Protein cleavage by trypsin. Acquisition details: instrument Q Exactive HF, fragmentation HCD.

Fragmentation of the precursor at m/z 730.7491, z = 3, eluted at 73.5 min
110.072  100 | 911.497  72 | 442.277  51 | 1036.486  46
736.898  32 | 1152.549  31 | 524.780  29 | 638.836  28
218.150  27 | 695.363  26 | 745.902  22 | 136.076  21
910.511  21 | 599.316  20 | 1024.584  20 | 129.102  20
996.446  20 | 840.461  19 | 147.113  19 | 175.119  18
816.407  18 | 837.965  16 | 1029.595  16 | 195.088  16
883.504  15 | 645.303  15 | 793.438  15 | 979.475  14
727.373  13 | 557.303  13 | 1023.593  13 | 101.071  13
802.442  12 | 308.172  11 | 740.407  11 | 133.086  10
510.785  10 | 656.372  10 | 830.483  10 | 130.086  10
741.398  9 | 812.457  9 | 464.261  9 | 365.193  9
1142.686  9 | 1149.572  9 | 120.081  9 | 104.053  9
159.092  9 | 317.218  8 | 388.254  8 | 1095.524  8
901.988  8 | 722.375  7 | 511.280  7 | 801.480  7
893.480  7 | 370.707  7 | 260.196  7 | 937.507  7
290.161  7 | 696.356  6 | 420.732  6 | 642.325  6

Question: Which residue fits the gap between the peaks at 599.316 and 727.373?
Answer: Measured gap 128.057 versus residue mass 128.059: a match to glutamine (Q).

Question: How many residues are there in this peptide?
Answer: 20 residues.

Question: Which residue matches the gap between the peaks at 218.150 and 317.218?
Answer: It works out to 99.068, which fits valine (V) (residue mass 99.068).

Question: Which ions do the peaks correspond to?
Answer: y1 147.11 | y2 218.15 | y3 317.22 | y4 388.25 | y8 801.48 | y10 1029.60 | y11 1142.69 | b5 599.32 | b6 727.37 | b7 840.46 | b7++ 420.73 | b8 911.50 | b9++ 524.78 | b11++ 638.84 | b13++ 745.90 | b14++ 802.44 | b15++ 837.97 | b16++ 901.99 | b17++ 937.51 | y1-H2O 129.10 | y1-NH3 130.09 | b8-H2O 893.48 | b13-H2O++ 736.90 | b14-H2O++ 793.44 | a7 812.46 | a8 883.50 | imm. Q 101.07 | imm. H 110.07

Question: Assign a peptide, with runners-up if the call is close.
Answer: ERVVDQLAHIDLTLAQAVAK (firm)

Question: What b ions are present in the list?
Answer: b5, b6, b7, b8, b9, b11, b13, b14, b15, b16 and b17.

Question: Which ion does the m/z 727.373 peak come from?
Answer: Identity of m/z 727.373: b6 - the first 6 residues (ERVVDQ), charge 1+.

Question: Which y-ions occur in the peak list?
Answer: y1, y2, y3, y4, y8, y10 and y11.